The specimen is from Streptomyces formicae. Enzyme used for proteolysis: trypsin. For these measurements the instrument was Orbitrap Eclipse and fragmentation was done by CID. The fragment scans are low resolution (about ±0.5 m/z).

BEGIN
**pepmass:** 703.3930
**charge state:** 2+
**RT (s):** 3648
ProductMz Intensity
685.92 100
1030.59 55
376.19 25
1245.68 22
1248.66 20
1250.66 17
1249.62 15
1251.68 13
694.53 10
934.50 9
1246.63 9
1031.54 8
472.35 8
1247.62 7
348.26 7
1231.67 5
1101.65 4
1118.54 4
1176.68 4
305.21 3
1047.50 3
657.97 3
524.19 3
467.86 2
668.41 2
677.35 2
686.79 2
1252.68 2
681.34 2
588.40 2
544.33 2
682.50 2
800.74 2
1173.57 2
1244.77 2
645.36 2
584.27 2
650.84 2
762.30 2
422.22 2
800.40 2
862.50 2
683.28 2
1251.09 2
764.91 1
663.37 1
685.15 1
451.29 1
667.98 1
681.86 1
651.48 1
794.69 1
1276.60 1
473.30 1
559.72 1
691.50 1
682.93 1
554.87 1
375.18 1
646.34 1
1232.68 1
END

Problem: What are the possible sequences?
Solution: (tmtpro)-APATC(cam)ELALR (confidence 99%)

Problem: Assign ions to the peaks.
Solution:
a1: 348.26
b1: 376.19
y4: 472.35
b3: 544.33
p-H2O++: 694.53
b6: 934.50
y9: 1030.59
y9 isotope: 1031.54
b7: 1047.50
b8: 1118.54
b9: 1231.67
b9 isotope: 1232.68

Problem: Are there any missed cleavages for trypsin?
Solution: No, none.

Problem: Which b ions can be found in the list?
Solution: b1, b3, b6, b7, b8 and b9.